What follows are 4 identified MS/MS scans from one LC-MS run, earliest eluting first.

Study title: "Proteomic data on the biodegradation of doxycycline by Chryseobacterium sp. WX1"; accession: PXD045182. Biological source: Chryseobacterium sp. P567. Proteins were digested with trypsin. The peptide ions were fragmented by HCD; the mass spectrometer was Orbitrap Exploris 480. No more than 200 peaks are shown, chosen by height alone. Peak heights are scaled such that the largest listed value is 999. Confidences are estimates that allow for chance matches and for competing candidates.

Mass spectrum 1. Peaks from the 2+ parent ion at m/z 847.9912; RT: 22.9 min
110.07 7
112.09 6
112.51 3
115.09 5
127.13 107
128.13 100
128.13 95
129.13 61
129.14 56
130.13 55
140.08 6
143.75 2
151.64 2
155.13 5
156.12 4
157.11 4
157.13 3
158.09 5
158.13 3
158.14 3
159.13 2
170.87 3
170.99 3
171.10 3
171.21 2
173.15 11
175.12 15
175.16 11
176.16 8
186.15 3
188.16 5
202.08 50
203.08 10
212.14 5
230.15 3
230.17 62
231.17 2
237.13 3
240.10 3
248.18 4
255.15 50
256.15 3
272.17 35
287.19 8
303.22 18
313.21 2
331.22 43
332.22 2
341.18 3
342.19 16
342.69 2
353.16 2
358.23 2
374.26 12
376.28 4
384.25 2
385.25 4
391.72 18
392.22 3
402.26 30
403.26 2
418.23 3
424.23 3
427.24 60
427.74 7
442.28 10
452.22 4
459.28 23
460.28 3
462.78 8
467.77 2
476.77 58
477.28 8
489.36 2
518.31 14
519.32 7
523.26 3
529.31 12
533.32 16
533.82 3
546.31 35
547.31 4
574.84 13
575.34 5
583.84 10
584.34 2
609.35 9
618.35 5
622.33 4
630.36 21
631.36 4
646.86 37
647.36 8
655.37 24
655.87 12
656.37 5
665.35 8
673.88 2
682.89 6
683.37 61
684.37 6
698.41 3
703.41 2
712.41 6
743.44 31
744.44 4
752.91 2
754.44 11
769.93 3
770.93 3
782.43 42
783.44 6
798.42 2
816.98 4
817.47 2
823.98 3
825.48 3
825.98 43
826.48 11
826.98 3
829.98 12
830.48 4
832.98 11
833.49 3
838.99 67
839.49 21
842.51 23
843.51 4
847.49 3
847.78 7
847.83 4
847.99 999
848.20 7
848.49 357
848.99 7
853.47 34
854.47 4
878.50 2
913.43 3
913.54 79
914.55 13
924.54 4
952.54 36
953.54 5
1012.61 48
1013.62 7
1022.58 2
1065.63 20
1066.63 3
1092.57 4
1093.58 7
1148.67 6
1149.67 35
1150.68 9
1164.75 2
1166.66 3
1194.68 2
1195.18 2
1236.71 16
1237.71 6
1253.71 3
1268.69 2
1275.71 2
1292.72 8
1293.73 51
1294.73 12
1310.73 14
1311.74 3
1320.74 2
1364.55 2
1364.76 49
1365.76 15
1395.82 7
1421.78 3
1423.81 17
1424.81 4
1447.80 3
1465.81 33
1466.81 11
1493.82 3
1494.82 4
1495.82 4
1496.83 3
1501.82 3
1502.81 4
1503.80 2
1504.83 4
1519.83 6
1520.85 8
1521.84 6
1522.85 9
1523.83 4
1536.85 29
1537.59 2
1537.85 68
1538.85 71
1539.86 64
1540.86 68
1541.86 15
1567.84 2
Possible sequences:
#1 [TMT6plex]-TAGSHVAVITSGIPR (firm)
Formula: C71[13C]4H128N21[15N]O22
What each peak is: 847.99 is precursor²⁺; 848.49 is precursor²⁺+i; 127.13 is reporter ion; 128.13 is reporter ion; 128.13 is reporter ion; 913.54 is y9; 838.99 is precursor-H2O²⁺; 230.17 is intact tag; 683.37 is b5; 129.13 is reporter ion; 427.24 is b7²⁺; 476.77 is b8²⁺; 129.14 is reporter ion; 130.13 is reporter ion; 1293.73 is y13; 255.15 is y2-NH3; 1364.76 is y14; 1012.61 is y10; 331.22 is b1; 782.43 is b6; 646.86 is b12-H2O²⁺; 952.54 is b8; 272.17 is y2; 1149.67 is y11; 546.31 is b4; 853.47 is b7; 743.44 is y7; 402.26 is b2; 655.37 is a5; 842.51 is y8; 459.28 is b3; 839.49 is precursor-H2O²⁺+i; 630.36 is y6; 1065.63 is b9; 303.22 is a1; 1423.81 is b13; 1236.71 is y12; 533.32 is b9²⁺; 1365.76 is y14+i; 175.12 is y1; 518.31 is a4; 1310.73 is b12; 914.55 is y9+i; 574.84 is b10-H2O²⁺; 1294.73 is y13+i; 529.31 is y5; 374.26 is a2; 754.44 is a6; 442.28 is y4; 583.84 is b10²⁺; 1150.68 is y11+i; 665.35 is b5-H2O; 477.28 is b8²⁺+i; 1292.72 is b12-H2O; 647.36 is b12-H2O²⁺+i; 427.74 is b7²⁺+i; 110.07 is imm. H; 848.99 is precursor²⁺+2i; 1395.82 is a13; 519.32 is a4+i; 1013.62 is y10+i; 682.89 is y14²⁺; 1148.67 is b10-H2O; 112.09 is imm. R-NH3; 712.41 is b13²⁺; 783.44 is b6+i; 1237.71 is y12+i; 684.37 is b5+i; 618.35 is b11-H2O²⁺; 575.34 is b10-H2O²⁺+i; 158.09 is y1-NH3; 656.37 is a5+i; 953.54 is b8+i; 854.47 is b7+i; 924.54 is a8; 744.44 is y7+i; 631.36 is y6+i; 385.25 is y3; 1424.81 is b13+i; 843.51 is y8+i; 157.11 is y1-H2O; 547.31 is b4+i; 533.82 is b9²⁺+i; 1253.71 is b11; 1311.74 is b12+i; 1166.66 is b10; 256.15 is y2-NH3+i; 1066.63 is b9+i; 460.28 is b3+i; 825.48 is y8-NH3; 418.23 is b7-H2O²⁺; 237.13 is int HV; 584.34 is b10²⁺+i; 332.22 is b1+i; 703.41 is b13-H2O²⁺; 231.17 is intact tag+i; 673.88 is y14-H2O²⁺; 353.16 is int AGSH; 403.26 is b2+i; 467.77 is b8-H2O²⁺; 1275.71 is y13-H2O; 384.25 is b2-H2O

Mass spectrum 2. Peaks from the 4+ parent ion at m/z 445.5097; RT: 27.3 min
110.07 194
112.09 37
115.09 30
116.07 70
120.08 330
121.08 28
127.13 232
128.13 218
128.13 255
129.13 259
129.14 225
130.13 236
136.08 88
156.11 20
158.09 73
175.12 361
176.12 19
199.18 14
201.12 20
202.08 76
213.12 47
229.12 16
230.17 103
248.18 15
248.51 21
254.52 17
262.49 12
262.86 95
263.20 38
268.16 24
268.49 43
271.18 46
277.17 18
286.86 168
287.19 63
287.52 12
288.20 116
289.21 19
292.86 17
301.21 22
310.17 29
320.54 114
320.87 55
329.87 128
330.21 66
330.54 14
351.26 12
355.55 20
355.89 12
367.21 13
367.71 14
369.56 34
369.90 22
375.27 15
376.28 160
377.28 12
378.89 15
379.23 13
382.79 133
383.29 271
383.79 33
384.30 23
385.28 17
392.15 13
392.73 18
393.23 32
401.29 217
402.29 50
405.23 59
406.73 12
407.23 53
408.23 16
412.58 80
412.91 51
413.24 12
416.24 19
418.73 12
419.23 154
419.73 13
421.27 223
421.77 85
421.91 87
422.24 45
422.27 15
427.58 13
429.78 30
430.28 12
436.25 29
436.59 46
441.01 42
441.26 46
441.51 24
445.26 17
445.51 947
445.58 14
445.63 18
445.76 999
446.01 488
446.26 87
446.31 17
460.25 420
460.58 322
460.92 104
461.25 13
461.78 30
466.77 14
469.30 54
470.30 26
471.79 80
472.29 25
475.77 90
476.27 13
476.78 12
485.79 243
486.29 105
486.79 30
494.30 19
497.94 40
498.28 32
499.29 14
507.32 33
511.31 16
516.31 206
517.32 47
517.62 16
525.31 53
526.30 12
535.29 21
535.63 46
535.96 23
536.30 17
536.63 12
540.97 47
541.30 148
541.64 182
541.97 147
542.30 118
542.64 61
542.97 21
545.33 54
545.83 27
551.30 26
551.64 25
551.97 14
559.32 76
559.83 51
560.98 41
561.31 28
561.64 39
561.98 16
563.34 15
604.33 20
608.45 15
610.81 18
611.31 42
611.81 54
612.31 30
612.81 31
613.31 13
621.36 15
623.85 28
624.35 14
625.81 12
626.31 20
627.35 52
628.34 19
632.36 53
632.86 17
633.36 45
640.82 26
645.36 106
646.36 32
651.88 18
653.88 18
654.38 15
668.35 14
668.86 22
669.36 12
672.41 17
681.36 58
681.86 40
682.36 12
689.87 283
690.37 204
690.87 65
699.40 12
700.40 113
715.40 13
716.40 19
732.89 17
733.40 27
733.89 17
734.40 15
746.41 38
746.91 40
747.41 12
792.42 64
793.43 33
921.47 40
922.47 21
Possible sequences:
#1 [TMT6plex]-K[TMT6plex]RDEFEDLLR (firm)
Formula: C73[13C]8H133N19[15N]2O23
What each peak is: 445.76 is precursor⁴⁺+i; 445.51 is precursor⁴⁺; 446.01 is precursor⁴⁺+2i; 460.25 is b7³⁺; 175.12 is y1; 120.08 is imm. F; 460.58 is b7³⁺+i; 689.87 is b7²⁺; 129.13 is reporter ion; 128.13 is reporter ion; 485.79 is b4-NH3²⁺; 130.13 is reporter ion; 127.13 is reporter ion; 129.14 is reporter ion; 421.27 is b3-NH3²⁺; 128.13 is reporter ion; 401.29 is y3; 516.31 is y4; 690.37 is b7²⁺+i; 286.86 is b3³⁺; 329.87 is b4³⁺; 288.20 is y2; 645.36 is y5; 486.29 is b4-NH3²⁺+i; 460.92 is b7³⁺+2i; 230.17 is intact tag; 421.91 is b6³⁺; 446.26 is precursor⁴⁺+3i; 421.77 is b3-NH3²⁺+i; 559.32 is b5-NH3²⁺; 158.09 is y1-NH3; 330.21 is b4³⁺+i; 690.87 is b7²⁺+2i; 792.42 is y6; 287.19 is b3³⁺+i; 681.36 is b7-NH3²⁺; 632.36 is b6²⁺; 627.35 is y5-H2O; 559.83 is b5-NH3²⁺+i; 402.29 is y3+i; 517.32 is y4+i; 271.18 is y2-NH3; 441.26 is precursor-H2O⁴⁺+i; 422.24 is b6³⁺+i; 441.01 is precursor-H2O⁴⁺; 681.86 is b7-NH3²⁺+i; 746.91 is b8²⁺+i; 921.47 is y7; 497.94 is b8³⁺; 746.41 is b8²⁺; 112.09 is imm. R-NH3; 793.43 is y6+i; 646.36 is y5+i; 498.28 is b8³⁺+i; 486.79 is b4-NH3²⁺+2i; 429.78 is b3²⁺; 623.85 is b6-NH3²⁺; 121.08 is imm. F+i; 441.51 is precursor-H2O⁴⁺+2i; 248.51 is b2³⁺; 922.47 is y7+i; 201.12 is int DL-CO; 176.12 is y1+i; 494.30 is b4²⁺; 289.21 is y2+i; 628.34 is y5-H2O+i; 632.86 is b6²⁺+i; 229.12 is int DL; 378.89 is b5³⁺; 422.27 is b3-NH3²⁺+2i; 499.29 is y4-NH3; 624.35 is b6-NH3²⁺+i; 330.54 is b4³⁺+2i; 461.25 is b7³⁺+3i; 379.23 is b5³⁺+i; 392.15 is int DEF; 287.52 is b3³⁺+2i; 747.41 is b8²⁺+2i; 430.28 is b3²⁺+i; 682.36 is b7-NH3²⁺+2i

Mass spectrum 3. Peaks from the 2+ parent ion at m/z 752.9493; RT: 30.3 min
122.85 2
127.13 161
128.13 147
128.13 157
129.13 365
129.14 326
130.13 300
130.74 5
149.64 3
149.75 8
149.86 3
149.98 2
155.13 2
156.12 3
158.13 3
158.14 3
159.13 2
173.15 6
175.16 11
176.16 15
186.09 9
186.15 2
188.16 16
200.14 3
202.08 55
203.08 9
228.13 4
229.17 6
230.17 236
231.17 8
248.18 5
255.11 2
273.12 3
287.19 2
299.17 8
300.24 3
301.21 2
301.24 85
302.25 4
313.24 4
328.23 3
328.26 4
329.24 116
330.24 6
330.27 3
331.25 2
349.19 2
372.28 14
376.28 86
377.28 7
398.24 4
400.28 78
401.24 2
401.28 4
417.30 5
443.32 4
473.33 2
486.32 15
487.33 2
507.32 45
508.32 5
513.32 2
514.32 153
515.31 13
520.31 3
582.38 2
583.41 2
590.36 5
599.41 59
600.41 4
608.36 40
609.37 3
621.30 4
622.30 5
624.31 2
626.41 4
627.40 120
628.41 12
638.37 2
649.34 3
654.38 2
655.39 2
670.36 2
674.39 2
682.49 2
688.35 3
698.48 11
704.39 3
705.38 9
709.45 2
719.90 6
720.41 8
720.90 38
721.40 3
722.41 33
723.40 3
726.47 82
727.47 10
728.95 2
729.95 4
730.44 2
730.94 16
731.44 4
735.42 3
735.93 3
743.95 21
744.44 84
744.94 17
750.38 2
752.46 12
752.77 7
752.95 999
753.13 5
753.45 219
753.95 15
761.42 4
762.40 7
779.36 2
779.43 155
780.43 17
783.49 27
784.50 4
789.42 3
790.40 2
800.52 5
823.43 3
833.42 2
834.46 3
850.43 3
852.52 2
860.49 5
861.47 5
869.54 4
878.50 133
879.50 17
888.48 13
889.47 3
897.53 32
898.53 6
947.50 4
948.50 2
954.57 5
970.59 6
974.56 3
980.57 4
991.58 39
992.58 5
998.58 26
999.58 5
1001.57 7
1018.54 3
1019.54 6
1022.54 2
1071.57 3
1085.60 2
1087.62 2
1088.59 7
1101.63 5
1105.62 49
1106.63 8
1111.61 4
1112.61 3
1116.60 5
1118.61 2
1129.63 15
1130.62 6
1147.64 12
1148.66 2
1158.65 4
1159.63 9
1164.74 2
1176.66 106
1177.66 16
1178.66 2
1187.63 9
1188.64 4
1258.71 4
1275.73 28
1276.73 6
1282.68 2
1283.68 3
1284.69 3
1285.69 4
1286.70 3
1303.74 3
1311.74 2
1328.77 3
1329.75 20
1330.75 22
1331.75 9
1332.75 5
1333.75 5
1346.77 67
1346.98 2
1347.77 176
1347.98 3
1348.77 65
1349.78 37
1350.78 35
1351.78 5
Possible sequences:
#1 [TMT6plex]-VANIVGNTMK[TMT6plex] (firm)
Formula: C60[13C]8H119N15[15N]2O18S
What each peak is: 752.95 is precursor²⁺; 129.13 is reporter ion; 129.14 is reporter ion; 130.13 is reporter ion; 230.17 is intact tag; 753.45 is precursor²⁺+i; 127.13 is reporter ion; 128.13 is reporter ion; 779.43 is y5; 514.32 is b3; 128.13 is reporter ion; 878.50 is y6; 627.40 is b4; 329.24 is b1; 1176.66 is y9; 376.28 is y1; 301.24 is a1; 744.44 is precursor-NH3²⁺; 726.47 is b5; 400.28 is b2; 599.41 is a4; 1105.62 is y8; 507.32 is y2; 608.36 is y3; 991.58 is y7; 722.41 is y4; 897.53 is b7; 783.49 is b6; 998.58 is b8; 743.95 is precursor-H2O²⁺; 879.50 is y6+i; 780.43 is y5+i; 744.94 is precursor-NH3²⁺+i; 1177.66 is y9+i; 753.95 is precursor²⁺+2i; 1129.63 is b9; 486.32 is a3; 372.28 is a2; 628.41 is b4+i; 698.48 is a5; 727.47 is b5+i; 705.38 is y4-NH3; 1159.63 is y9-NH3; 186.09 is int AN; 231.17 is intact tag+i; 1106.63 is y8+i; 299.17 is int ANI; 1088.59 is y8-NH3; 377.28 is y1+i; 762.40 is y5-NH3; 970.59 is a8; 330.24 is b1+i; 860.49 is y6-H2O; 1101.63 is a9; 999.58 is b8+i; 590.36 is y3-H2O; 992.58 is y7+i; 861.47 is y6-NH3; 508.32 is y2+i; 980.57 is b8-H2O; 228.13 is int NI; 398.24 is int ANIV; 401.28 is b2+i; 761.42 is y5-H2O; 1158.65 is y9-H2O; 1111.61 is b9-H2O; 869.54 is a7; 784.50 is b6+i; 600.41 is a4+i; 302.25 is a1+i; 200.14 is int NI-CO; 273.12 is int GNT; 704.39 is y4-H2O; 974.56 is y7-NH3; 1112.61 is b9-H2O+i; 609.37 is y3+i; 709.45 is b5-NH3; 255.11 is int GNT-H2O; 1178.66 is y9+2i; 487.33 is a3+i; 1087.62 is y8-H2O

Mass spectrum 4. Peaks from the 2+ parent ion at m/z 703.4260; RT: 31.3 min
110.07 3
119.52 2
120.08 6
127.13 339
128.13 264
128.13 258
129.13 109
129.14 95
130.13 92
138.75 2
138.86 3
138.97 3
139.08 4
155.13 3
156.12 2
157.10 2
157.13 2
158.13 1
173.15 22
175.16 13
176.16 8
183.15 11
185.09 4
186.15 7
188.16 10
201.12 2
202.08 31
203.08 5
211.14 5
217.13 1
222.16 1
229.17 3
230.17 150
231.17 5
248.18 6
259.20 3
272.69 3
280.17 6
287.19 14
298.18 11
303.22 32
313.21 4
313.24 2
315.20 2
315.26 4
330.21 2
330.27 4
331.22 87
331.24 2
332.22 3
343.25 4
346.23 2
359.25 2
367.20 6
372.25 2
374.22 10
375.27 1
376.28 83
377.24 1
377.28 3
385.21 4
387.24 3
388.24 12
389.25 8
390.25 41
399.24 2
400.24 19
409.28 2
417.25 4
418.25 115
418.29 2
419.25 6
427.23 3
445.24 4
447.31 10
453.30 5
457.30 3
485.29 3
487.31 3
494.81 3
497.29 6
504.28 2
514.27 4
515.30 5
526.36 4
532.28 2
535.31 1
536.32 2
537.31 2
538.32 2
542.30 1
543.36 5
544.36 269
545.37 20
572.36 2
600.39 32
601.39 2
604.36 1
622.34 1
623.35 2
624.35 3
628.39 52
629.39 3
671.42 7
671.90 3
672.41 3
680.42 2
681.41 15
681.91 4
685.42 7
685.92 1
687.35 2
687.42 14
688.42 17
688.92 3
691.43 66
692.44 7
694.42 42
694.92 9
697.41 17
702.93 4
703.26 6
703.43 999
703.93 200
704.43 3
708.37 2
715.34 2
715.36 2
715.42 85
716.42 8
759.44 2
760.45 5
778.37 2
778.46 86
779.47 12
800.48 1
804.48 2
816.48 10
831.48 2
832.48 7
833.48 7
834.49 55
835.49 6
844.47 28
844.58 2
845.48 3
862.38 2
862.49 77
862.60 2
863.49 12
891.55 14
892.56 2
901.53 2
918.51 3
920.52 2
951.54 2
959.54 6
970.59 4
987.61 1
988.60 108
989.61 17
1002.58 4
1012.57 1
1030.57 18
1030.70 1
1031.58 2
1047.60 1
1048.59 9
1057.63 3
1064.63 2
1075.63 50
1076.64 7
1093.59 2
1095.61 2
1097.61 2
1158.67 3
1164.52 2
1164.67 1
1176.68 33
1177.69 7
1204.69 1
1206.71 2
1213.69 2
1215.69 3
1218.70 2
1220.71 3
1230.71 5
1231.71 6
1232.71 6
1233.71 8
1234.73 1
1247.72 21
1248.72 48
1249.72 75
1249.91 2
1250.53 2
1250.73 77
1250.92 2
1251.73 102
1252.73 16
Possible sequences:
#1 [TMT6plex]-TSPISFPAK[TMT6plex] (firm)
Formula: C60[13C]8H110N12[15N]2O17
What each peak is: 703.43 is precursor²⁺; 127.13 is reporter ion; 544.36 is y3; 128.13 is reporter ion; 128.13 is reporter ion; 703.93 is precursor²⁺+i; 230.17 is intact tag; 418.25 is b2; 129.13 is reporter ion; 988.60 is y7; 129.14 is reporter ion; 130.13 is reporter ion; 331.22 is b1; 778.46 is y5; 715.42 is b5; 376.28 is y1; 862.49 is b6; 691.43 is y4; 834.49 is a6; 628.39 is b4; 1075.63 is y8; 694.42 is precursor-H2O²⁺; 390.25 is a2; 303.22 is a1; 600.39 is a4; 844.47 is b6-H2O; 545.37 is y3+i; 400.24 is b2-H2O; 1030.57 is b8; 697.41 is b5-H2O; 989.61 is y7+i; 687.42 is a5; 891.55 is y6; 863.49 is b6+i; 779.47 is y5+i; 183.15 is int PI-CO; 298.18 is int SPI; 447.31 is y2; 694.92 is precursor-H2O²⁺+i; 716.42 is b5+i; 1076.64 is y8+i; 692.44 is y4+i; 120.08 is imm. F; 959.54 is b7; 497.29 is b3-H2O; 419.25 is b2+i; 835.49 is a6+i; 280.17 is int SPI-H2O; 231.17 is intact tag+i; 760.45 is y5-H2O; 211.14 is int PI; 515.30 is b3; 1002.58 is a8; 445.24 is int PISF; 385.21 is int SPIS; 970.59 is y7-H2O; 185.09 is int SP; 526.36 is y3-H2O; 377.28 is y1+i; 1057.63 is y8-H2O; 704.43 is precursor²⁺+2i; 487.31 is a3; 845.48 is b6-H2O+i; 629.39 is b4+i; 494.81 is y7²⁺; 332.22 is b1+i; 1031.58 is b8+i; 892.56 is y6+i; 538.32 is y8²⁺; 601.39 is a4+i; 359.25 is y1-NH3; 201.12 is int IS; 157.10 is int SP-CO; 542.30 is int PISFP; 1012.57 is b8-H2O